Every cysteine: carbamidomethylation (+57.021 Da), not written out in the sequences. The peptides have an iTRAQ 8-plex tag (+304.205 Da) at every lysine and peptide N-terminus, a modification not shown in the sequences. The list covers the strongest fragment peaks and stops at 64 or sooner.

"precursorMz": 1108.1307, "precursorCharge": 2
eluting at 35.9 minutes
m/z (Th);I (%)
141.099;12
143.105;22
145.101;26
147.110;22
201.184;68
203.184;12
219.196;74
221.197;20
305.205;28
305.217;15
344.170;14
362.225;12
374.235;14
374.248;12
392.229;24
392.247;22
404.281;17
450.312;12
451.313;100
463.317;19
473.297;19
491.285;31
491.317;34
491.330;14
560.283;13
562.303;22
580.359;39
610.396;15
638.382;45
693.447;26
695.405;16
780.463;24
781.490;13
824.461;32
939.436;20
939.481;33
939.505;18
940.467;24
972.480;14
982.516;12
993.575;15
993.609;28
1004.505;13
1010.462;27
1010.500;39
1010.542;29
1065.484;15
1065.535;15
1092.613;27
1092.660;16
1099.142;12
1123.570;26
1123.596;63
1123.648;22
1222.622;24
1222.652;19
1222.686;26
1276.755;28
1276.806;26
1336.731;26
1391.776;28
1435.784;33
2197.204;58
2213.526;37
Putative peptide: SVFGEDALVNVSIEK (99%)
Matched intensity: 41%; Backbone bonds with an ion: 14 of 14; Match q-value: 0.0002; Precursor neutral mass: 2214.247 Da; Order not shown by the fragments: none
Fragment annotation:
  451.313 y(1)
  1123.596 b(8)
  638.382 b(3)
  580.359 y(2)
  1010.500 b(7)
  491.317 b(2)
  1435.784 b(11)
  939.481 b(6)
  824.461 b(5)
  1276.755 y(9)
  693.447 y(3)
  1336.731 b(10)
  780.463 y(4)
  392.247 b(1)
  473.297 b(2)-H2O
  463.317 a(2)
  1222.652 b(9)
  1092.660 y(7)
  695.405 b(4)
  993.575 y(6)
  610.396 a(3)
  982.516 a(7)

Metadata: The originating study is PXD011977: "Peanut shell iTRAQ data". The origin of the sample is Arachis hypogaea. Experimental condition: run type: fraction series; material: shell; extract: high-pH reversed-phase peptide fraction; itraq channels: mixed treatment conditions. The proteins underwent trypsin digestion. Spectra from TripleTOF 5600.